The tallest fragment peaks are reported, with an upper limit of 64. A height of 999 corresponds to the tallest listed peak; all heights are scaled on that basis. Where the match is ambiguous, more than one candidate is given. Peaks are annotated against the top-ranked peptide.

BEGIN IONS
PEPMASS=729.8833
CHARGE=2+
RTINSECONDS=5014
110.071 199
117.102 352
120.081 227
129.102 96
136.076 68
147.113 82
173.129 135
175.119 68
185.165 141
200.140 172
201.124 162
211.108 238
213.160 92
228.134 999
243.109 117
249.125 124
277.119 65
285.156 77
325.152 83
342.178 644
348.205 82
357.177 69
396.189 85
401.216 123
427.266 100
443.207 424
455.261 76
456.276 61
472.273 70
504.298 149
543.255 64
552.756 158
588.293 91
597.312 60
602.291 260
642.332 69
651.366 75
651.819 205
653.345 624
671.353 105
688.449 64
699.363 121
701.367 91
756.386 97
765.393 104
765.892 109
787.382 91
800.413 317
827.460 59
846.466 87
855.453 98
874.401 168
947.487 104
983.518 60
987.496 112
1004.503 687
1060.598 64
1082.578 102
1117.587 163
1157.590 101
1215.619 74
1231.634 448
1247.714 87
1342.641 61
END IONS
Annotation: 147.11 is y1 +K | 1004.50 is y9 | 1117.59 is y10 +I | 1231.63 is y11 +N | 228.13 is b2 +LN | 342.18 is b3 +N | 455.26 is b4 +I | 129.10 is y1-H2O | 277.12 is y2-NH3 | 602.29 is y5-NH3 | 211.11 is b2-NH3 | 325.15 is b3-NH3 | 200.14 is a2 | 427.27 is a4 | 285.16 is int. NIG
Putative peptide: LNNITNIGPLDM(ox)K
Reliability: 0.90
Modifications: oxidation on M12 | Molecular formula: C62H107N17O21S | Intensity explained: 40% | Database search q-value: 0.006 | Source protein: Transmembrane protein 106B (Tmem106b, Q80X71) | Location: 182-194 | Organism: Mus musculus | Neutral mass: 1457.752 Da | Order taken from the database: L1-N2, T5-M12

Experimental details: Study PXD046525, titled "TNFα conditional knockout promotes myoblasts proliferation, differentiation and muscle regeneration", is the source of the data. Sample species: Mus musculus. Conditions of this sample: material: primary myoblasts; genotype: floxed control (Tnf flox); time: 2 days differentiation; extract: nuclear protein fraction. Protein digestion was performed with trypsin. Fragmentation by HCD; spectra measured on Orbitrap Exploris 480.